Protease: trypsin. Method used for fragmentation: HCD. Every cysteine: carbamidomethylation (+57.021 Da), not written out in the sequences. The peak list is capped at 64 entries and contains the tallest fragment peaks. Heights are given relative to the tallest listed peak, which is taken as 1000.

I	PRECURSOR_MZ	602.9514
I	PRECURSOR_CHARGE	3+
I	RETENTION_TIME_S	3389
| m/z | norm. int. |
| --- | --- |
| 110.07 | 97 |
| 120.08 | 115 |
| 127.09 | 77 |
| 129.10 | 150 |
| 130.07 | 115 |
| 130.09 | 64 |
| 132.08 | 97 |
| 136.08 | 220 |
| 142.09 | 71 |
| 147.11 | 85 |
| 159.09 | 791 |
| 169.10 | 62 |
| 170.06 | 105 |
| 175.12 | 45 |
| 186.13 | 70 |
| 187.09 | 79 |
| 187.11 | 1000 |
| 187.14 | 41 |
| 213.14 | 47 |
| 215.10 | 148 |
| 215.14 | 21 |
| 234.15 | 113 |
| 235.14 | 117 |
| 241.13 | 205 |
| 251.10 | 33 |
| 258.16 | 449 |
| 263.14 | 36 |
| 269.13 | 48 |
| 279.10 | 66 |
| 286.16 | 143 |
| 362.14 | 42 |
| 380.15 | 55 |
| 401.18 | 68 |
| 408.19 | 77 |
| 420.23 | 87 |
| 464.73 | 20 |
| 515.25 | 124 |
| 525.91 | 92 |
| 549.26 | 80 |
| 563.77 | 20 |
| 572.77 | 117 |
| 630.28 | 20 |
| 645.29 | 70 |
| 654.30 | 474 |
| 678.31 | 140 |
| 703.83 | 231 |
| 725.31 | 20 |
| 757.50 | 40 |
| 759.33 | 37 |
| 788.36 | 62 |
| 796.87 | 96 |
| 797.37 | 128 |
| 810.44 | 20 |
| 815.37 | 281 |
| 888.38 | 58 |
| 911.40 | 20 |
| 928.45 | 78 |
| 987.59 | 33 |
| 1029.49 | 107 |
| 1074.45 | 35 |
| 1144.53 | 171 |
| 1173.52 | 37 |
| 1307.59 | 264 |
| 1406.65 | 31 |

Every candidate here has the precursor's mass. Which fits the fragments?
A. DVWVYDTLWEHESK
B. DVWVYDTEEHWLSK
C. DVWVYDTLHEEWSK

DVWVYDTLHEEWSK, choice C. b and y ions matched in the spectrum: 17 for A, 15 for B and 20 for C.

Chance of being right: 99%
Assigned peaks:
imm(H) 110.07
y1-18 129.10
y1-17 130.09
imm(Y) 136.08
y1 147.11
imm(W) 159.09
a2 187.11
internal TL-28 187.14
b2 215.10
internal TL 215.14
y2 234.15
internal VY-28 235.14
internal YD-28 251.10
internal VW-28 258.16
internal VY 263.14
internal YD 279.10
internal VW 286.16
internal YDT-18 362.14
internal YDT 380.15
b3 401.18
y6^2 408.19
y3 420.23
y7^2 464.73
y8^2 515.25
y4 549.26
y9-18^2 563.77
y9^2 572.77
b5-18 645.29
y10^2 654.30
y5 678.31
y11^2 703.83
y12-17^2 788.36
y12^2 796.87
y12^2+i 797.37
y6 815.37
y7 928.45
y8 1029.49
y9 1144.53
y10 1307.59
y11 1406.65